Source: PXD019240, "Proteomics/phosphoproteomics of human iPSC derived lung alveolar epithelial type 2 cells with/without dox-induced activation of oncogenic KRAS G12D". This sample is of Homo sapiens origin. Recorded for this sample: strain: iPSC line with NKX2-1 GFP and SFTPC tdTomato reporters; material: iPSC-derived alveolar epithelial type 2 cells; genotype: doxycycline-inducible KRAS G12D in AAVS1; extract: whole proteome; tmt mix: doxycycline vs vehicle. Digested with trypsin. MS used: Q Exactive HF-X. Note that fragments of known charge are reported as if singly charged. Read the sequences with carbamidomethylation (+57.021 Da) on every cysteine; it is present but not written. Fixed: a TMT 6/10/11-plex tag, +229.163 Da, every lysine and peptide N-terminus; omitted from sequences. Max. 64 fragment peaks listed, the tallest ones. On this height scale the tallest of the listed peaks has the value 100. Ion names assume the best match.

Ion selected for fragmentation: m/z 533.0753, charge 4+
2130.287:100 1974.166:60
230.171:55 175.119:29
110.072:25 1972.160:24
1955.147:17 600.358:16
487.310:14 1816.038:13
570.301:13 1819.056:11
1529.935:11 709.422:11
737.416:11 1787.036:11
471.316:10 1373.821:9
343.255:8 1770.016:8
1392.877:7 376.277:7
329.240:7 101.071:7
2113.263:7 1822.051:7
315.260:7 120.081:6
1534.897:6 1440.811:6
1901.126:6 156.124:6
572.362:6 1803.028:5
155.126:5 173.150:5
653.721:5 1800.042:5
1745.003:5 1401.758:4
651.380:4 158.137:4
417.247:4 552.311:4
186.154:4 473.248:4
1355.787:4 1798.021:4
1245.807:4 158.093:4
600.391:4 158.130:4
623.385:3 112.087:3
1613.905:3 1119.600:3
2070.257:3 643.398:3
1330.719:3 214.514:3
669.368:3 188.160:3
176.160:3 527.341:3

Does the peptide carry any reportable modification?
Negative.

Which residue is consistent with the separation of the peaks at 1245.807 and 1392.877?
It works out to 147.070, which fits phenylalanine (F) (residue mass 147.068).

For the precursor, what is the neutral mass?
2128.272 Da, which is the difference m/z − 1.00728 multiplied by 4.

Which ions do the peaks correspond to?
  175.119 y1
  417.247 y3
  1245.807 y6
  1392.877 y7
  1529.935 y8
  1787.036 y10
  343.255 b1
  471.316 b2
  600.358 b3
  737.416 b4
  1355.787 b7
  158.093 y1-NH3
  1770.016 y10-NH3
  315.260 a1
  572.362 a3
  709.422 a4
  600.391 internal-KIE
  101.071 imm Q
  110.072 imm H
  112.087 imm R-NH3
  120.081 imm F
  230.171 cleaved tag

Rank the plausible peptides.
IQEHFNKKIER, probability 0.99

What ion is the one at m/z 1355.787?
The signal at m/z 1355.787 is annotated b7: the first 7 residues (IQEHFNK), charge 1+.